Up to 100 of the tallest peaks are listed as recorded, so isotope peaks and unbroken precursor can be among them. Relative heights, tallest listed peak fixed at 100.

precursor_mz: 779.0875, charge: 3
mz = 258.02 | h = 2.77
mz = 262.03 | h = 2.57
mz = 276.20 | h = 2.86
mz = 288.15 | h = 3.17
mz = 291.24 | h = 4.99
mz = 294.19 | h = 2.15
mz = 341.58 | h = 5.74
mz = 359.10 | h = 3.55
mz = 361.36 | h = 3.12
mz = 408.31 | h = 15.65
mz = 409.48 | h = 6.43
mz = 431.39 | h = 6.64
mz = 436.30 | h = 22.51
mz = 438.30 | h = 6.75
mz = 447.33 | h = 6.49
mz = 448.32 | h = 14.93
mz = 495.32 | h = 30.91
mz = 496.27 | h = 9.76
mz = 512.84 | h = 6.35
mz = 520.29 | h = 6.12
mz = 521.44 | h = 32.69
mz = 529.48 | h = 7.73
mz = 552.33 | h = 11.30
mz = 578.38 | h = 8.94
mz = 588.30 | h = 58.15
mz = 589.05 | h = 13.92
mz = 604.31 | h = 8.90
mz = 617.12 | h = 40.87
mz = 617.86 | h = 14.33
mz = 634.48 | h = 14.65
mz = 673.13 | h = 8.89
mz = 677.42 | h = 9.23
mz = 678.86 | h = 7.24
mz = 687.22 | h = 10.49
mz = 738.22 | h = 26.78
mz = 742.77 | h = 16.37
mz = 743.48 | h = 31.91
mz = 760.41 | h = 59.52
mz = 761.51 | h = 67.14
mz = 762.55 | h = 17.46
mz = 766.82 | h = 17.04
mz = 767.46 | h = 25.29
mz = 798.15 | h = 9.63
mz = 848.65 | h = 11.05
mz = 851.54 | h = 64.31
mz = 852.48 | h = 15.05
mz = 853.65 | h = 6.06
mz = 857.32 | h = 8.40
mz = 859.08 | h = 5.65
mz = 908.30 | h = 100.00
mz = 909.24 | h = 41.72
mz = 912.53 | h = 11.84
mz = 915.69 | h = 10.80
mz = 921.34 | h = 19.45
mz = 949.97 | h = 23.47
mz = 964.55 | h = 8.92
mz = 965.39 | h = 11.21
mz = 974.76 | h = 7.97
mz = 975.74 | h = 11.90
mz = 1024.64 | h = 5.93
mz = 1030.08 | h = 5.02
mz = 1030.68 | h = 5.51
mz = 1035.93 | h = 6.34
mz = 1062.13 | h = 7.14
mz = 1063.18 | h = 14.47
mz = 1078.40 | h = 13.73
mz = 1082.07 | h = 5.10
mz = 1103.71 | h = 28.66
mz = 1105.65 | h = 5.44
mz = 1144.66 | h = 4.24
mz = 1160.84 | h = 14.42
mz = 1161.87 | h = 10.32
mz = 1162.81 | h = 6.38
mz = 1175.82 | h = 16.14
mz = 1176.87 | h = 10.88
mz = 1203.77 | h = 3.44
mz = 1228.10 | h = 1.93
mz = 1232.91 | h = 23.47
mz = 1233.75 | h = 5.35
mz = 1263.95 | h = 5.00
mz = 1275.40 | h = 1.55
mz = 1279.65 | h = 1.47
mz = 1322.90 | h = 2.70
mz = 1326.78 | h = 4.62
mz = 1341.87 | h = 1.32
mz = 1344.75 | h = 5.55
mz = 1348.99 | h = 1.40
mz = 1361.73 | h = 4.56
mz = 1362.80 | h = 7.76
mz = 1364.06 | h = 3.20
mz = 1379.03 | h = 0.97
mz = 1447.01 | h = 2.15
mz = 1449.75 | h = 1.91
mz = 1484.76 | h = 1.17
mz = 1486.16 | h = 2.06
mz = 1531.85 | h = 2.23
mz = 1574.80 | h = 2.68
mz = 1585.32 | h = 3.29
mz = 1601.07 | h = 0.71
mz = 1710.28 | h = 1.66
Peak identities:
431.39 → b9^2
438.30 → y4
495.32 → y5
496.27 → y5 M+1
521.44 → b5
552.33 → b11^2
588.30 → y11^2
617.12 → y12^2
677.42 → b14-H2O^2 or a7
738.22 → y14^2
766.82 → y15^2
851.54 → y8
852.48 → y8 M+1
857.32 → b17^2
908.30 → y18^2
921.34 → b18^2
949.97 → b19^2
964.55 → y9
974.76 → b10
1103.71 → b11
1160.84 → b12
1161.87 → b12 M+1
1175.82 → y11
1176.87 → y11 M+1
1344.75 → y13-NH3
1361.73 → y13
1531.85 → y15
Peptide: IK[+8.0142]GDVPSVGLEGPNIDLQGPEGK[+8.0142] (prob. 99%)
Mods: a heavy SILAC label on K2 and a heavy SILAC label on K23
Precursor error: +0.2 ppm
Intensity explained: 46%
Protein: AHNAK nucleoprotein (Ahnak, E9Q616)
Protein positions: 4988-5010
Species: Mus musculus
Order not fixed by the main ion series: I1-V5, P6-V8, P13-N14, D16-L17, P20-K23

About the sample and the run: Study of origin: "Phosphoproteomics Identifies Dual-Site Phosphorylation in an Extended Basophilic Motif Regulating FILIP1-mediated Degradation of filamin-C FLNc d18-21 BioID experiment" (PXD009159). The analysed material came from Mus musculus. The study asks which proteins lie close to the filamin-C (FLNc) Ig-like domains 18-21, including its unique insert, in contracting mouse myotubes, using quantitative BioID. SILAC-labelled C2 myotubes expressing BirA* alone, BirA*-FLNc d18-21 with biotin, or BirA*-FLNc d18-21 without biotin were mixed 1:1:1 before streptavidin pull-down. Sample conditions: strain: C2; material: myotubes; treatment: electrical pulse stimulation 4 h; time: differentiation day 4; extract: streptavidin pull-down of biotinylated proteins; mixed conditions: BirA* control, BirA*-FLNc d18-21 with biotin, BirA*-FLNc d18-21 without biotin. Peptides were produced with trypsin as the protease. Spectrometer: LTQ Orbitrap Elite. The fragment scans are low resolution (about ±0.5 m/z).